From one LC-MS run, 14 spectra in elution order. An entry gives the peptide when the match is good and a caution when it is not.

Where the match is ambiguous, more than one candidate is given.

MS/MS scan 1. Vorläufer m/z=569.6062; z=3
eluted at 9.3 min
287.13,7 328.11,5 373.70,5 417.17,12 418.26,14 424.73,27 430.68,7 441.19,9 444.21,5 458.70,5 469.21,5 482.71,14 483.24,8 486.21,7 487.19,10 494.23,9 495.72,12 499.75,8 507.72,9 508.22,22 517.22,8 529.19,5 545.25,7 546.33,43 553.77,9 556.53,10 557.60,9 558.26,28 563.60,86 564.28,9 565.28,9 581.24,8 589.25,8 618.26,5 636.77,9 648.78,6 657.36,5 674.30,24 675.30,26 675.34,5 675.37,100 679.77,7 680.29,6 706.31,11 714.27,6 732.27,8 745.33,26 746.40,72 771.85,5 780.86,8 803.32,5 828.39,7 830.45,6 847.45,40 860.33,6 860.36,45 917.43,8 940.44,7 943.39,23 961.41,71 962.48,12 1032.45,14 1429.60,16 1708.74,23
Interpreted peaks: 675.37: y6, 563.60: precursor-H2O+++, 746.40: y7, 961.41: b9, 860.36: b8, 546.33: y5, 847.45: y8, 745.33: b7, 674.30: b6, 943.39: b9-H2O, 508.22: b10-NH3++, 1429.60: b14-H2O, 1032.45: b10, 418.26: y4, 962.48: y9, 507.72: b10-H2O++, 636.77: b12-NH3++, 780.86: b15++, 581.24: b11++, 430.68: b8++, 545.25: b5, 444.21: b4, 771.85: b15-H2O++, 657.36: y6-H2O, 373.70: y7++
Proposed peptides:
1. KAEDTEADTAEQSAIK | confident
Monoisotopic mass: 1705.8006 Da | Share of listed intensity explained: 65% | Backbone bonds with an ion: 10 of 15 | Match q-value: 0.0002

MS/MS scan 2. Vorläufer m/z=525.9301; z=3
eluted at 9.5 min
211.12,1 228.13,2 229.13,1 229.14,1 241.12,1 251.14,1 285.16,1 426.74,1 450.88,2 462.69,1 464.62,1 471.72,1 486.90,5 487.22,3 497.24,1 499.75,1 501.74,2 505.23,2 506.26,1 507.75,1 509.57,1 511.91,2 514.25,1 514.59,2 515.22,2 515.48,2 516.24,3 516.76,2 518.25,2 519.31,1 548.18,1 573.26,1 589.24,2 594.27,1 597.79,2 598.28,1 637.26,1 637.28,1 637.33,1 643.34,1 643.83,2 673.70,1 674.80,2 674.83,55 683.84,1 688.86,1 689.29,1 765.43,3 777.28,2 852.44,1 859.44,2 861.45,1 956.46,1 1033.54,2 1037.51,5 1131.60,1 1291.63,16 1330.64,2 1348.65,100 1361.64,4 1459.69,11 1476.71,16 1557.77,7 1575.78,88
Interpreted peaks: 1348.65: y13, 1575.78: precursor, 674.83: y13++, 1476.71: y14, 1291.63: y12, 1459.69: y14-NH3, 1330.64: b13, 597.79: y11++, 228.13: b2, 637.26: y5, 229.13: y2-NH3, 285.16: b3
Proposed peptides:
1. VQGPSAISAKDEM(+15.99)AR | fairly confident
Monoisotopic mass: 1574.7723 Da | Share of listed intensity explained: 77% | Backbone bonds with an ion: 6 of 14 | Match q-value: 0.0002

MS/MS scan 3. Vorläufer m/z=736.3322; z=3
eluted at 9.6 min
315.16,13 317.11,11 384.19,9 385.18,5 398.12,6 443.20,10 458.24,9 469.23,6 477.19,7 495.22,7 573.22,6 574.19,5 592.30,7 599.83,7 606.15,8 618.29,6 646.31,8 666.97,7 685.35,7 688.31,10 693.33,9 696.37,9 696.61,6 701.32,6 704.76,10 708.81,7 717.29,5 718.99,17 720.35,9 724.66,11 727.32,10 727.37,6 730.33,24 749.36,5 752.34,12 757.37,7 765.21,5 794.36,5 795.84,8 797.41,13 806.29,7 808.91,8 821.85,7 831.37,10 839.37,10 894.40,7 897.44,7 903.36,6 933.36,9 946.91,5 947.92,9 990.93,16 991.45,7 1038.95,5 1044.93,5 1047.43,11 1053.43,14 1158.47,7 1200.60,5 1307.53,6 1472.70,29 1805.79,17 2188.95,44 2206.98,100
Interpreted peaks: 2206.98: precursor, 730.33: precursor-H2O+++, 1805.79: y17, 315.16: b3, 752.34: y14++, 1047.43: y20++, 839.37: y16++, 384.19: b4-H2O, 795.84: y15++, 894.40: y17-H2O++, 897.44: y8-NH3, 708.81: y13++, 1038.95: y20-NH3++, 946.91: y18++
Proposed peptides:
1. LNSSQSSSGDNTDSSEVHLSR | fairly confident
Monoisotopic mass: 2205.9734 Da | Share of listed intensity explained: 34% | Backbone bonds with an ion: 7 of 20 | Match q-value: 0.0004

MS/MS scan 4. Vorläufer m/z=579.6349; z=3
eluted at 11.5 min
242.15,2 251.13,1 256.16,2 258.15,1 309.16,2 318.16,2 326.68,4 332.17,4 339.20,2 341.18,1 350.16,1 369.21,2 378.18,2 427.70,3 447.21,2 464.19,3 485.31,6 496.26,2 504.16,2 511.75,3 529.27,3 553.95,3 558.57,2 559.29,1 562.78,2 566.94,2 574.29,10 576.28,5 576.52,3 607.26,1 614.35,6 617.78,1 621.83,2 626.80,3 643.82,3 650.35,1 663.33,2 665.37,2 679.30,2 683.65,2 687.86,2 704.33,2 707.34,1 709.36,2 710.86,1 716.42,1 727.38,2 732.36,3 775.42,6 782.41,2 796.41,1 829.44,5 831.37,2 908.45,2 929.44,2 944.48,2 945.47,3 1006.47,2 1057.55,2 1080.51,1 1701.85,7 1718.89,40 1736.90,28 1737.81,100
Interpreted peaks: 775.42: b7-H2O, 614.35: y5, 485.31: y4, 576.28: b5-NH3, 829.44: y7, 332.17: b6-NH3++, 511.75: b9++, 626.80: b11++, 529.27: y9++, 1057.55: y9, 663.33: b6-NH3, 496.26: b4, 944.48: y8, 908.45: b8, 617.78: b11-H2O++, 258.15: y2-NH3, 796.41: y14-NH3++
Proposed peptides:
1. QRPNPSLDNTEPLQK | confident
Monoisotopic mass: 1735.8853 Da | Share of listed intensity explained: 18% | Backbone bonds with an ion: 7 of 14 | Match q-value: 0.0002

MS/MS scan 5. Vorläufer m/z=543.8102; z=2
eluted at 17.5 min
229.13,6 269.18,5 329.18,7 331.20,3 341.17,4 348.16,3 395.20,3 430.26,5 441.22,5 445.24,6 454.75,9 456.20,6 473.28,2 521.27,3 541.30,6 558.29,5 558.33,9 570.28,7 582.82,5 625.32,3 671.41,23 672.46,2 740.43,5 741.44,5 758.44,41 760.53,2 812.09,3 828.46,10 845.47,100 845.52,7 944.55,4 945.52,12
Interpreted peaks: 845.47: y8, 758.44: y7, 671.41: y6, 828.46: y8-NH3, 558.33: y5, 329.18: b4, 541.30: y5-NH3, 445.24: y4, 740.43: y7-H2O, 944.55: y9, 331.20: y3
Proposed peptides:
1. AAVSSLINSPK | confident
Monoisotopic mass: 1085.6081 Da | Share of listed intensity explained: 67% | Backbone bonds with an ion: 7 of 10 | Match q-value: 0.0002

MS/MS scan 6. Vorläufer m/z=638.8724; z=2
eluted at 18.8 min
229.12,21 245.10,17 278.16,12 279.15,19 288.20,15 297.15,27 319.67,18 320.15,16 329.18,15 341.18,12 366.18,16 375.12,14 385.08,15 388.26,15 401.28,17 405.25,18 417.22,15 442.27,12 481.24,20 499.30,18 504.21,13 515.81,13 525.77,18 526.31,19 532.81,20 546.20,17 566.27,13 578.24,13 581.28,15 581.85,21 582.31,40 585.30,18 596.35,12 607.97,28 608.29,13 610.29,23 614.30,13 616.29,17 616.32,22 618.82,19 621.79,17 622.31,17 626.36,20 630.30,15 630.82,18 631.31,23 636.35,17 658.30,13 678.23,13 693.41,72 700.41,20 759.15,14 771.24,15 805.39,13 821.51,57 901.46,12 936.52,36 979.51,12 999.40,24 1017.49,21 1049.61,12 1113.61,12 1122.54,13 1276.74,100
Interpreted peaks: 1276.74: precursor, 693.41: y6, 821.51: y7, 936.52: y8, 581.85: y10++, 499.30: y4, 1049.61: y9, 596.35: y5
Proposed peptides:
1. NLLDKPPPLNR | confident
Monoisotopic mass: 1275.7299 Da | Share of listed intensity explained: 26% | Backbone bonds with an ion: 7 of 10 | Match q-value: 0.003

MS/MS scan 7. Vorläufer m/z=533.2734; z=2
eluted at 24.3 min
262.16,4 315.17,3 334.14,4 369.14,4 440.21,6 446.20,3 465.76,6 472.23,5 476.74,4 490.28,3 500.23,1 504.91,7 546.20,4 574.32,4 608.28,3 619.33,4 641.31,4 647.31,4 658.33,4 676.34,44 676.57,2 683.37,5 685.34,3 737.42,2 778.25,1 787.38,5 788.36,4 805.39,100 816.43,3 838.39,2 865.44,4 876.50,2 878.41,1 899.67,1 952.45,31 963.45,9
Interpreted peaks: 805.39: y7, 676.34: y6, 952.45: y8, 787.38: y7-H2O, 476.74: y8++, 788.36: y7-NH3, 647.31: b6, 658.33: y6-H2O, 619.33: y5, 490.28: y4
Proposed peptides:
1. IFEGEALMR | confident
Monoisotopic mass: 1064.5325 Da | Share of listed intensity explained: 68% | Backbone bonds with an ion: 6 of 8 | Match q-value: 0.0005

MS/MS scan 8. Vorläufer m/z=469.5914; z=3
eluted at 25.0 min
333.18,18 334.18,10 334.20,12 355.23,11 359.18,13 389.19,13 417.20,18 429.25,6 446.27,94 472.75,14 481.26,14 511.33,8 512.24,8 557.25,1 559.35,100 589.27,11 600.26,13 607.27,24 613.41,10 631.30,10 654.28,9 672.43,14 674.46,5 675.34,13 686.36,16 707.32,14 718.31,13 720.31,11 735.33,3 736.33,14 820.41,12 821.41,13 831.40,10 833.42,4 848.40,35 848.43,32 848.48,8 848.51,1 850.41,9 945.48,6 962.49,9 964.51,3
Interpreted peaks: 559.35: y5, 446.27: y4, 848.40: b7, 607.27: b5, 333.18: y3, 481.26: b8++, 672.43: y6, 718.31: b6-NH3, 820.41: a7, 355.23: int. QLL, 589.27: b5-H2O, 831.40: b7-NH3, 429.25: y4-NH3, 735.33: b6
Proposed peptides:
1. YKDAEQLLLSAR | fairly confident
Monoisotopic mass: 1405.7565 Da | Share of listed intensity explained: 55% | Backbone bonds with an ion: 5 of 11 | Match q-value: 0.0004

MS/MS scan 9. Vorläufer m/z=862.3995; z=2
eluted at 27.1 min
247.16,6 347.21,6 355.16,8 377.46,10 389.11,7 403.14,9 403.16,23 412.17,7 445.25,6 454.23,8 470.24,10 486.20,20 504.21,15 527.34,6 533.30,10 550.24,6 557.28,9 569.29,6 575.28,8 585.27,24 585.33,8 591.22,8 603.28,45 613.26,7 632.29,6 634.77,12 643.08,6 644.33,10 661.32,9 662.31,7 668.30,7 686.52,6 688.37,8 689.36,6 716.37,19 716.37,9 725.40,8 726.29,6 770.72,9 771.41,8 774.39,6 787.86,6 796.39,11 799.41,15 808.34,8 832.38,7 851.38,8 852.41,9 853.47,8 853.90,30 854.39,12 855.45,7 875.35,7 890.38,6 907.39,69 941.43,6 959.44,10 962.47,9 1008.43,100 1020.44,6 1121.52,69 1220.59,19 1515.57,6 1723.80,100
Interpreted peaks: 1008.43: y9, 1121.52: y10, 907.39: y8, 603.28: b6, 853.90: precursor-NH3++, 585.27: b6-H2O, 403.16: b4, 486.20: b5-H2O, 716.37: b7, 1220.59: y11, 799.41: b8-H2O, 504.21: b5, 661.32: y12++, 832.38: y7-H2O, 890.38: y8-NH3, 347.21: y3, 787.86: y15-H2O++
Proposed peptides:
1. MVGDTVITGSDDWTAR | fairly confident
Monoisotopic mass: 1722.7883 Da | Share of listed intensity explained: 51% | Backbone bonds with an ion: 6 of 15 | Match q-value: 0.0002

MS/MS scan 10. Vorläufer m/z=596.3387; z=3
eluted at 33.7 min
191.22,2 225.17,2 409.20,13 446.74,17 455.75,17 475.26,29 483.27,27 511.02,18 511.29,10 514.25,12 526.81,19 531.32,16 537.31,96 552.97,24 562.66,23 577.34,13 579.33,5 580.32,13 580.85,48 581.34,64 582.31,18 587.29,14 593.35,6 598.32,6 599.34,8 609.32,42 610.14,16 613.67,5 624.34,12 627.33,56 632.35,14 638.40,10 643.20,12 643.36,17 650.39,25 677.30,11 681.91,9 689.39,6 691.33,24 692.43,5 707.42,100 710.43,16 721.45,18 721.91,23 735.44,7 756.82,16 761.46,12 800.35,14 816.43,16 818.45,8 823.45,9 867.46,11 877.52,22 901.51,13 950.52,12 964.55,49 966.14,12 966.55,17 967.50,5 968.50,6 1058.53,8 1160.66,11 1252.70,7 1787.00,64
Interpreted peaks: 707.42: y7, 537.31: y5, 1787.00: precursor, 627.33: b6, 964.55: y10, 580.85: y12++, 609.32: b6-H2O, 650.39: y6, 721.91: y15-NH3++, 562.66: y17+++, 877.52: y9, 409.20: b4-H2O, 514.25: b5, 1160.66: y12, 823.45: b8, 599.34: a6, 967.50: b10
Proposed peptides:
1. TPEVSIPVSGIGIGPVHK | fairly confident
Monoisotopic mass: 1785.9989 Da | Share of listed intensity explained: 48% | Backbone bonds with an ion: 9 of 17 | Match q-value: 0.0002

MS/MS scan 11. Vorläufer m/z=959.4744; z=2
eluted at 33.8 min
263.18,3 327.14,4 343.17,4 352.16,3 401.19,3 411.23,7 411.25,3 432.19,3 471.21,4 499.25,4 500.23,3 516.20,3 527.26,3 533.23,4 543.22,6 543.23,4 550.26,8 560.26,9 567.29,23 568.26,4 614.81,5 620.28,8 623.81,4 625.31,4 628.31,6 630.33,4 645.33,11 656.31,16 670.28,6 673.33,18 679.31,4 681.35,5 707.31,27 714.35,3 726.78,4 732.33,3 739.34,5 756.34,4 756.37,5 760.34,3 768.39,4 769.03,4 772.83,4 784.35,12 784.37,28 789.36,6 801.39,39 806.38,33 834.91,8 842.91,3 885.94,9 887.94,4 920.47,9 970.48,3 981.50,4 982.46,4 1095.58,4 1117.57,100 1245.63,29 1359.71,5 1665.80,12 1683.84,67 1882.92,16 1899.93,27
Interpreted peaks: 1117.57: y10, 1683.84: y15, 801.39: b7, 806.38: y7, 1245.63: y11, 707.31: y6, 567.29: int. PNNLQ, 673.33: b6, 656.31: b6-NH3, 645.33: a6, 885.94: y16++, 620.28: y5, 543.22: b5-NH3, 982.46: b9-NH3
Proposed peptides:
1. FSPNNLQPTIVSGSWDR | tentative
2. FSPNNIQPTIVSGSWDR | tentative
Leucine and isoleucine cannot be told apart here.

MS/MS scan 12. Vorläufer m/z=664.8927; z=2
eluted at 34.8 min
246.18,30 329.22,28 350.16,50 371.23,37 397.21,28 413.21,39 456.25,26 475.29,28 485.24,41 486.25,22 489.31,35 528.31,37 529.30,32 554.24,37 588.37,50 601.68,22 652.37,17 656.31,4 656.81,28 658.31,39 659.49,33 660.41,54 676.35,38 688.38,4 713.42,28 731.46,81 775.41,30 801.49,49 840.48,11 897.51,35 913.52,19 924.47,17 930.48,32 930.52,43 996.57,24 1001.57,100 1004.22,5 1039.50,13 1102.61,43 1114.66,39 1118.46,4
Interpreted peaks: 1001.57: y11, 588.37: y6, 801.49: y9, 930.52: y10, 1114.66: y12, 371.23: int. VATV, 528.31: b5, 489.31: y5, 713.42: y8-NH3, 913.52: y10-NH3, 652.37: b7-H2O, 840.48: b9
Proposed peptides:
1. TLIAEAAAVATVAK | fairly confident
Monoisotopic mass: 1327.7711 Da | Share of listed intensity explained: 35% | Backbone bonds with an ion: 6 of 13 | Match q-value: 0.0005

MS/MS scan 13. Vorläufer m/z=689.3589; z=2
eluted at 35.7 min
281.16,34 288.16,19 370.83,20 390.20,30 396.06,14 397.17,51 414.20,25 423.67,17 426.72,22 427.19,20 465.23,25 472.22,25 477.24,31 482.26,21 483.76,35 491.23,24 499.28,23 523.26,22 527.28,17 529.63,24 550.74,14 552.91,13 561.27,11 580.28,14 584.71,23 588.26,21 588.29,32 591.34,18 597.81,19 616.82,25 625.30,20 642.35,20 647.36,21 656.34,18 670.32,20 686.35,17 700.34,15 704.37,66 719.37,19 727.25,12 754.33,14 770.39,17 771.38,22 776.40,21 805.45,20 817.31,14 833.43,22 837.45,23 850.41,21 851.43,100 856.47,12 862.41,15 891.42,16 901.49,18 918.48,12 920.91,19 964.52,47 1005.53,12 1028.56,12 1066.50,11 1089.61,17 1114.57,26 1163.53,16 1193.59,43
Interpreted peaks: 851.43: y7, 704.37: y6, 397.17: b4-NH3, 964.52: y8, 1193.59: y10, 281.16: b3-H2O, 588.29: y10-H2O++, 477.24: y4, 390.20: y3, 414.20: b4, 771.38: b7-NH3, 833.43: y7-H2O, 656.34: b6-H2O, 901.49: b8, 770.39: b7-H2O, 686.35: y6-H2O, 527.28: b5
Proposed peptides:
1. ALNDLFNLSQSR | tentative
2. ALNDLFNISQSR | tentative
Leucine and isoleucine cannot be told apart here.

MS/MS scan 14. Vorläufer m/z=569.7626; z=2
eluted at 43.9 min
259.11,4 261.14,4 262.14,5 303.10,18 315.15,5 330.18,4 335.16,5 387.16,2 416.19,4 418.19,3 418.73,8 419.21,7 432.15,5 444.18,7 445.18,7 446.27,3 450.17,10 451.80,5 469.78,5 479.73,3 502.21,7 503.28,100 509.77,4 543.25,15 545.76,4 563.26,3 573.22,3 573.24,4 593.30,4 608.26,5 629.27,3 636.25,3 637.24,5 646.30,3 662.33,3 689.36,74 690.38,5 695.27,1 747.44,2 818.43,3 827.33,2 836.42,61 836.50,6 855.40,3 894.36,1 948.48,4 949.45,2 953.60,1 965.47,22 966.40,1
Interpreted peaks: 503.28: y5, 689.36: y6, 836.42: y7, 965.47: y8, 303.10: b2, 450.17: b3, 418.73: y7++, 444.18: int. WGAE, 608.26: a4, 818.43: y7-H2O, 636.25: b4
Proposed peptides:
1. (+42.01)-MEFWGAEVK | confident
Monoisotopic mass: 1137.5165 Da | Share of listed intensity explained: 66% | Backbone bonds with an ion: 4 of 8 | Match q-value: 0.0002

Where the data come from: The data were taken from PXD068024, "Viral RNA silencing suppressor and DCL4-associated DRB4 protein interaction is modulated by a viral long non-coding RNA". Source species: Nicotiana benthamiana. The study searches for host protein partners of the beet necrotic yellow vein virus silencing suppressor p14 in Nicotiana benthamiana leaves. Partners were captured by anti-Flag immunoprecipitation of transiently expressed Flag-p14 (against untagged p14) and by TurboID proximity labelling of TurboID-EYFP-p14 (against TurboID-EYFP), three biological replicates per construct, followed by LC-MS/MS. The sample: material: leaf; treatment: TurboID-EYFP-p14 (bait); extract: streptavidin enrichment of biotinylated proteins; dose: 200 µM biotin; time: 40 h post-infiltration plus 6 h biotin; method: timsTOF Pro 2, DDA. enzyme=trypsin.